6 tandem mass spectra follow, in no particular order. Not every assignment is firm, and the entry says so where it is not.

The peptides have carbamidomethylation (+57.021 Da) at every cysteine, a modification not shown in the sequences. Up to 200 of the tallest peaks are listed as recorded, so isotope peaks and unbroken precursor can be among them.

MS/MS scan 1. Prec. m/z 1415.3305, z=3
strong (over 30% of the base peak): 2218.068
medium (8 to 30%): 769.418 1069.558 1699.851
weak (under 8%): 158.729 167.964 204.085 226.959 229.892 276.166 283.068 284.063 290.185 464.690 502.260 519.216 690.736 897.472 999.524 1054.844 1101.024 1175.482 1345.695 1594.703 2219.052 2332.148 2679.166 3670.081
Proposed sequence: LVSMNEEEGADYINANYIPGYNSPQEYIATQGPLPETR
Posterior probability: 60%
Alternative assignments: nothing close
Observed mass: 4242.970 Da
Annotation:
ion	m/z
y2	276.166
y4	502.260
y7	769.418
y8	897.472
y10	1069.558
y12	1345.695
y15	1699.851
y20	2218.068
b11	1175.482
y20-NH3++	1101.024
int PGYNS	519.216
y20 M+1	2219.052

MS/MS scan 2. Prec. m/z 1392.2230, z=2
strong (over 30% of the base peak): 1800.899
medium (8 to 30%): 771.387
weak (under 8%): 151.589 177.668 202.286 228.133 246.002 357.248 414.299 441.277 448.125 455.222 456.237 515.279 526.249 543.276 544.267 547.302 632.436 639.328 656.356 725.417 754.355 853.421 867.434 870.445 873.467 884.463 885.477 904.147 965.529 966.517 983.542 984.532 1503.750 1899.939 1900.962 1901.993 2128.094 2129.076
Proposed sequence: NLSDLIDLVPSLCEDLLSSVDQPLK
Posterior probability: 90%
Alternative assignments: nothing close
Mods: only the fixed ones; Matched intensity: 81%; Observed mass: 2782.431 Da
Annotation:
ion	m/z
y3	357.248
y8	873.467
y13	1503.750
y16	1800.899
y17	1899.939
y19	2128.094
b2	228.133
b5	543.276
b6	656.356
b7	771.387
b8	884.463
b9	983.542
b5-NH3	526.249
b6-NH3	639.328
b7-NH3	754.355
b8-NH3	867.434
b9-H2O	965.529
b9-NH3	966.517
a5	515.279

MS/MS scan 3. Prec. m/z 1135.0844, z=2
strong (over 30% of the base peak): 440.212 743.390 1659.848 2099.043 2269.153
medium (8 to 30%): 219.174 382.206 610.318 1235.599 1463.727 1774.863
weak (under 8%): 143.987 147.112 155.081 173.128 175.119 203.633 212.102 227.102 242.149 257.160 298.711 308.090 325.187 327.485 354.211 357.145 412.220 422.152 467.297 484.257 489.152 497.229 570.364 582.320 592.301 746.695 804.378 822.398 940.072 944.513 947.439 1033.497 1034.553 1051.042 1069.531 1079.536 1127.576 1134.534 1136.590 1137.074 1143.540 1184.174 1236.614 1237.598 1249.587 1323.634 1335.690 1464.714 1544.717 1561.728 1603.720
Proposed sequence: LGPGGLDPVEVYESLPEELQK
Posterior probability: 90%
Alternative assignments: nothing close
Mods: none; Matched intensity: 69%; Observed mass: 2268.154 Da
Annotation:
ion	m/z
y1	147.112
y6	743.390
y10	1235.599
y12	1463.727
y14	1659.848
y15	1774.863
y19	2099.043
b4	325.187
b5	382.206
b7	610.318
b11	1034.553
y2-H2O	257.160
y20-H2O++	1069.531
b7-H2O	592.301
a5	354.211
a7	582.320
precursor	2269.153
int GP	155.081
int GPG	212.102
int PE	227.102
int LQ	242.149
int PGGLD	440.212

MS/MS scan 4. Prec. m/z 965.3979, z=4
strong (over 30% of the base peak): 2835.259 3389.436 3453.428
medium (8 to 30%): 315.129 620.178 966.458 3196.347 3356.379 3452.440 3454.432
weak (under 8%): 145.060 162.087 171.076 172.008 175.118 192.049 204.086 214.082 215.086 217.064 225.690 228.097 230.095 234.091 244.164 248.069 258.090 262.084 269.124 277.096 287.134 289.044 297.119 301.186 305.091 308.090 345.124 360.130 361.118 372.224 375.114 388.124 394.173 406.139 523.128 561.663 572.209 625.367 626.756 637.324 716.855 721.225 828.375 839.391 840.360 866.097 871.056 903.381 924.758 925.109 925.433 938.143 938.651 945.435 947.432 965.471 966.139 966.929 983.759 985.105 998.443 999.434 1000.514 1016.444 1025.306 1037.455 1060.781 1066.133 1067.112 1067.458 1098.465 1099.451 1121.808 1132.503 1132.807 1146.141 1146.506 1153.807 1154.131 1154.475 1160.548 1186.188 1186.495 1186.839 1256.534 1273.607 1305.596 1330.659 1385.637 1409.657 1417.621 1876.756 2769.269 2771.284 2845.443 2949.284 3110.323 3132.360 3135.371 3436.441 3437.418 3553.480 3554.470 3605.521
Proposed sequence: SGCTPCSCDPQGAVRDDCEQM[Oxidation]TGLCSCKPGVAGPK
Posterior probability: 90%
Alternative assignments: nothing close
Mods: oxidation on M21; Matched intensity: 57%; Observed mass: 3857.562 Da
Annotation:
ion	m/z
y2	244.164
y3	301.186
y4	372.224
y7	625.367
y10	1000.514
y11	1160.548
y12++	637.324
y13	1330.659
y18++	998.443
y26++	1417.621
y26+++	945.435
y27	2949.284
y27+++	983.759
y29	3196.347
y29+++	1066.133
y30	3356.379
y31	3453.428
b2	145.060
b3	305.091
b4	406.139
b9	1025.306
y26-CH4SO++	1385.637
y29-CH4SO	3132.360
y31-CH4SO	3389.436
y31-NH3	3436.441
b4-H2O	388.124
a3	277.096
int PC-CO	230.095
int CT-CO	234.091
int CS	248.069
int PC	258.090
int CT	262.084
int PCS	345.124
int CSCD	523.128
int PCSCD	620.178
y31 M+1	3454.432

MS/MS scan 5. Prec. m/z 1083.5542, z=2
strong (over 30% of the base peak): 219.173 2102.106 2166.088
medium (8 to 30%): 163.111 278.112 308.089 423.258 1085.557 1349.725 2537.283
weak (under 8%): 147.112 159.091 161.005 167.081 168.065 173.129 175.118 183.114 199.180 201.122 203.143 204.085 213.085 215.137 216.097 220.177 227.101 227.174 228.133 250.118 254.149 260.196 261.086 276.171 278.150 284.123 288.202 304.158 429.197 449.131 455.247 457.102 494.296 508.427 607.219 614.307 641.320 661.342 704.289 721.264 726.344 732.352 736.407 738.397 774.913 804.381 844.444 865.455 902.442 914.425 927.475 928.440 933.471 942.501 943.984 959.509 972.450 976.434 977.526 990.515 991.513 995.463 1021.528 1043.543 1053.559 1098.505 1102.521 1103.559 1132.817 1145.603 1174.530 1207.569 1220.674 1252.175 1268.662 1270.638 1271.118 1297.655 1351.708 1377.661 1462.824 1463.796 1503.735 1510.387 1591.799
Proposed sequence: ADLEM[Oxidation]QIENLKEELAYLK
Posterior probability: 90%
Alternative assignments: nothing close
Mods: oxidation on M5; Matched intensity: 29%; Observed mass: 2165.094 Da
Annotation:
ion	m/z
y1	147.112
y2	260.196
y3	423.258
y4	494.296
y7	865.455
y10	1220.674
y11	1349.725
y16++	990.515
b4	429.197
b6	704.289
precursor	2166.088

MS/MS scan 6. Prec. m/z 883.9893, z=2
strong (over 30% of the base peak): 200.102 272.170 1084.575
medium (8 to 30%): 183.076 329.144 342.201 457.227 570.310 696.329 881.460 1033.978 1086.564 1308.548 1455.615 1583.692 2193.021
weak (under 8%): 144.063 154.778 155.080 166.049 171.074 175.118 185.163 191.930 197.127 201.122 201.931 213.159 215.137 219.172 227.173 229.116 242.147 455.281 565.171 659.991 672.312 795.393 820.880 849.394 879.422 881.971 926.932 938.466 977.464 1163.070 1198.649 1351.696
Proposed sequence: ILDIDIPMSVGIIDPR
Posterior probability: 90%
Alternative assignments: nothing close
Mods: none; Matched intensity: 44%; Observed mass: 1765.964 Da
Annotation:
ion	m/z
y1	175.118
y2	272.170
y10	1084.575
b2	227.173
b3	342.201
b4	455.281
b5	570.310
int LD-CO	201.122
int LD	229.116
int LDID	457.227

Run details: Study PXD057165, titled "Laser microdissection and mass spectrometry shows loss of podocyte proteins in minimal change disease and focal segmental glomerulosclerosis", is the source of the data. Origin (species): Homo sapiens. Observational proteomic study comparing podocyte proteins in laser-microdissected glomeruli from kidney biopsies of adults with minimal change disease and primary focal segmental glomerulosclerosis against membranous nephropathy (proteinuric control) and time-zero kidney transplant biopsies (nonproteinuric control). Each case was processed and analysed separately by label-free LC-MS/MS. The proteins had been digested by trypsin. The peptides were measured on Q Exactive.